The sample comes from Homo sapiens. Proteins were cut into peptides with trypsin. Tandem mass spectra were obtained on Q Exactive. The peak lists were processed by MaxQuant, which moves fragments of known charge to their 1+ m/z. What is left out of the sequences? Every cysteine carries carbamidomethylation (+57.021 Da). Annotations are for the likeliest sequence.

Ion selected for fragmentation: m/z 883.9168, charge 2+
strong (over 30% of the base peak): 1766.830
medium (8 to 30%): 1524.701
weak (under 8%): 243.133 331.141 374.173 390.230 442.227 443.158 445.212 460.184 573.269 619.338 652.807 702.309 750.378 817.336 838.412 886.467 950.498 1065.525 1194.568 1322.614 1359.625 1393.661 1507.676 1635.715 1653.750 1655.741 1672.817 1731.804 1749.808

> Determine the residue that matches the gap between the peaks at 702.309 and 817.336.
The observed gap, 115.027, agrees with the residue mass of aspartate (D), 115.027.

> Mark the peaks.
{"390.230": "y3 +KDK", "619.338": "y5 +TQ", "750.378": "y6 +M", "950.498": "y8 +LS", "1065.525": "y9 +D", "1194.568": "y10 +E", "1322.614": "y11 +Q", "1393.661": "y12 +A", "1524.701": "y13 +M", "1653.750": "y14 +E", "243.133": "b2 +LE", "374.173": "b3 +M", "445.212": "b4 +A", "573.269": "b5 +Q", "702.309": "b6 +E", "817.336": "b7 +D", "652.807": "y11-H2O^2+", "1507.676": "y13-NH3", "1635.715": "y14-H2O", "1766.830": "p", "331.141": "internal MAQ", "460.184": "internal EMAQ"}

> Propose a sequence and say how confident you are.
LEMAQEDLSMTQKDK - 0.99

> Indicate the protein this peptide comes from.
Golgin subfamily A member 3 (GOLGA3, Q08378), residues 1332 to 1346.

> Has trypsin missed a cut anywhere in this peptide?
1 missed: after K13.